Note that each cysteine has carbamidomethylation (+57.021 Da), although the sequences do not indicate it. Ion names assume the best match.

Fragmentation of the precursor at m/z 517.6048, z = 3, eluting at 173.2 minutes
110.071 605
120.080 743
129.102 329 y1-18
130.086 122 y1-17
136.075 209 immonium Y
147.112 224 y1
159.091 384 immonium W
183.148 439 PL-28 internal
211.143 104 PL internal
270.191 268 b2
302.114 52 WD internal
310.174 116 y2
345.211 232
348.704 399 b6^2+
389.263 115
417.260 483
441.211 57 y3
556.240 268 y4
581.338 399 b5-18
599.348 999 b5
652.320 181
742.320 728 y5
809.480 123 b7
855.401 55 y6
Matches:
1. LRELSPLWDMYK (confidence 95%)
Modifications: none; Explained intensity: 69%; Protein match: Cysteine desulfurase IscS (iscS, Q88PK8); Residues: 380-391; Measured neutral mass: 1549.793 Da; Order not shown by the fragments: L1-R2, E3-S5

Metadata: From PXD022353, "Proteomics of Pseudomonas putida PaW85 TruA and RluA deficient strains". The sample originates from Pseudomonas putida KT2440. Sample conditions: strain: PaW85 (KT2440 isogenic); material: whole cells; genotype: wild type; medium: M9 glucose + casamino acids; time: mid-log phase. Protease used: trypsin. Measured on LTQ Orbitrap XL.